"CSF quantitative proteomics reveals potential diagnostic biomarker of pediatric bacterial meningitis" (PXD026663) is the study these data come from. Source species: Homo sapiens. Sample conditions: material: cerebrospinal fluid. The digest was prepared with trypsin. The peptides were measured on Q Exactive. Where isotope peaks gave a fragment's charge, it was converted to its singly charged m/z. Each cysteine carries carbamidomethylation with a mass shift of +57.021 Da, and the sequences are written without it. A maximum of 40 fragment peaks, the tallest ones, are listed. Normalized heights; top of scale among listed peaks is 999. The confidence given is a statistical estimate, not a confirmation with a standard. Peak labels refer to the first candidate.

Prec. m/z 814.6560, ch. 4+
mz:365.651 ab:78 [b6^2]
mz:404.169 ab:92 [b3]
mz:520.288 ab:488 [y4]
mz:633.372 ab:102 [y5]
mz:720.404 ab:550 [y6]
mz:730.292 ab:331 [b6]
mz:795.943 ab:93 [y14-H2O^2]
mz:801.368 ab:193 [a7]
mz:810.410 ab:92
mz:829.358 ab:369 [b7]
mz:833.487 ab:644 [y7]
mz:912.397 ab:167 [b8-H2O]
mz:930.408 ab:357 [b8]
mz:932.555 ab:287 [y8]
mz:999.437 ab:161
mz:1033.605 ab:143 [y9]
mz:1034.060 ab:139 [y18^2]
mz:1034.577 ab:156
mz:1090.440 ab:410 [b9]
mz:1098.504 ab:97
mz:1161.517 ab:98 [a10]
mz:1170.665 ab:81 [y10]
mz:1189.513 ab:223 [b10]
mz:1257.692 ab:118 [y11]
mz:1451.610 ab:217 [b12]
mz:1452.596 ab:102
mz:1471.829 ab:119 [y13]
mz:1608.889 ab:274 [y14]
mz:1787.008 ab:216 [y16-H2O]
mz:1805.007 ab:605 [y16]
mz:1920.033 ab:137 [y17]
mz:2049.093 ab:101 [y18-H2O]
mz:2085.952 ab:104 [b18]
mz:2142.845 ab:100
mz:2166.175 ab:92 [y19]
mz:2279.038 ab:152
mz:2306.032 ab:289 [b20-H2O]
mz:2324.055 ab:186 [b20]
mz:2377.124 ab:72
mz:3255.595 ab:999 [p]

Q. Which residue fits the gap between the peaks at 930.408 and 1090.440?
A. The step is 160.032; cysteine (C) with carbamidomethylation has residue mass 160.031 and matches it.

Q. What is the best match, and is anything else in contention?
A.
#1 SCRPNDVTCVFDPVHTISHTVISLPTFR (confidence 99%)

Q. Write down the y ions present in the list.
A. y4, y5, y6, y7, y8, y9, y10, y11, y13, y14, y16, y17, y18 and y19.

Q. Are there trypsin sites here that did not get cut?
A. No missed cleavages.

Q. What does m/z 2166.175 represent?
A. It is y19 at m/z 2166.175: the last 19 residues (VFDPVHTISHTVISLPTFR), charge 1+.